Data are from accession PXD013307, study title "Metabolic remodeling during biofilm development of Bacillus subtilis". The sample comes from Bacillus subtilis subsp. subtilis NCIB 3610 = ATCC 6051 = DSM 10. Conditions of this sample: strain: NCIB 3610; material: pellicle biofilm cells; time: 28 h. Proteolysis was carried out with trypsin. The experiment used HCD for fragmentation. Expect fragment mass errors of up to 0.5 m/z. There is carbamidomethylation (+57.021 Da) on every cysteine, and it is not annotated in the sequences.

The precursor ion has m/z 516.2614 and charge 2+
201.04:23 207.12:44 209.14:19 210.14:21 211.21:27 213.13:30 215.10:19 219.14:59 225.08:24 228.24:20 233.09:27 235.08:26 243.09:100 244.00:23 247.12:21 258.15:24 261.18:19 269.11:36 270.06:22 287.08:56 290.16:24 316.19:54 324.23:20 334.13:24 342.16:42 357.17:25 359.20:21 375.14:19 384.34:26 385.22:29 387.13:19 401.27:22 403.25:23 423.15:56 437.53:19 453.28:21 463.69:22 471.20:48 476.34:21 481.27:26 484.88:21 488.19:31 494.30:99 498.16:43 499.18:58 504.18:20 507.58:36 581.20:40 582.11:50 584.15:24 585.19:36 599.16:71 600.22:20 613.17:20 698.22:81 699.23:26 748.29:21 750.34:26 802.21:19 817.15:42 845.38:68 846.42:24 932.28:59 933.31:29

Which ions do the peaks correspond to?
243.09	y(2) +HS
342.16	y(3) +V
471.20	y(4) +E
599.16	y(5) +Q
698.22	y(6) +V
845.38	y(7) +F
423.15	y(7)++
932.28	y(8) +S
334.13	b(3) +VSF
225.08	y(2)-H2O
316.19	b(3)-H2O
507.58	parent-H2O++
600.22	y(5) 13C
699.23	y(6) 13C
846.42	y(7) 13C
933.31	y(8) 13C

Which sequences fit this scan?
VSFVQEVHS
Match confidence: 99%
Other candidates: nothing close

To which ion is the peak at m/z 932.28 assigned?
That's y(8) at m/z 932.28, in other words the last 8 residues (SFVQEVHS), charge 1+.

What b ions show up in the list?
b3.

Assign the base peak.
m/z 243.09, ion y(2), the last 2 residues (HS), charge 1+.